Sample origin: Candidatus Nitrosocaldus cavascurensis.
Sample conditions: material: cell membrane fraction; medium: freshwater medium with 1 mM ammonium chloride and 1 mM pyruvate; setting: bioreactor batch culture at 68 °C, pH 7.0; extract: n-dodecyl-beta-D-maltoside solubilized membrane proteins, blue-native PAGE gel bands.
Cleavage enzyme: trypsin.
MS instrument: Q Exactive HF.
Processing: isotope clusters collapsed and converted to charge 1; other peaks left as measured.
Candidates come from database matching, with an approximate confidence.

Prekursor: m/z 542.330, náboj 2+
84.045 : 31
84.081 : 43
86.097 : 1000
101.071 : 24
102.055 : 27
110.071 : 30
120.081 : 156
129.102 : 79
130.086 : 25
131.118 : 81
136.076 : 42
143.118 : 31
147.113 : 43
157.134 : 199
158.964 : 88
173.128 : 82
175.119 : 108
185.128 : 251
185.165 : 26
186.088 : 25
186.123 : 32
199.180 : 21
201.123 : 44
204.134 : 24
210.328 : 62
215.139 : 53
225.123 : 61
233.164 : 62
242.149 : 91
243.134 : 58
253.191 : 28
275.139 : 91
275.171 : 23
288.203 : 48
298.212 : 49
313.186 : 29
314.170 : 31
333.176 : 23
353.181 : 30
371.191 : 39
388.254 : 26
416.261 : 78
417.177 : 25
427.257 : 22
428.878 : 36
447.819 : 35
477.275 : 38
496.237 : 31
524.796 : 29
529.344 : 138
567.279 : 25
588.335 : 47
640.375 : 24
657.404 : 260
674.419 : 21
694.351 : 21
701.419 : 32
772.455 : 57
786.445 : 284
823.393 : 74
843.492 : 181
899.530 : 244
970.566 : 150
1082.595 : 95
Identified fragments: 84.045 [immonium E-H2O] | 86.097 [immonium L/I] | 101.071 [immonium Q] | 102.055 [immonium E] | 157.134 [a2] | 175.119 [y1] | 185.128 [b2] | 215.139 [int(LE-CO)] | 225.123 [int(LE-H2O)] | 242.149 [int(QI)] | 243.134 [int(LE)] | 288.203 [y2] | 298.212 [b3] | 314.170 [int(ALE)] | 353.181 [int(LEQ-H2O)] | 371.191 [int(LEQ)] | 416.261 [y3] | 427.257 [b4] | 477.275 [y8-NH3 2+] | 529.344 [y4] | 640.375 [y5-NH3] | 657.404 [y5] | 786.445 [y6] | 899.530 [y7] | 970.566 [y8]
Top candidate: LALEQIQLR
ID confidence: confident
Elemental formula: C48H86N14O14; Theoretical neutral mass: 1082.6448 Da; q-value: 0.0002; Source protein: Putative SNF7 protein (cdvB-like, A0A2K5ASM5); Residues: 99-107; Stretches of unproven order: none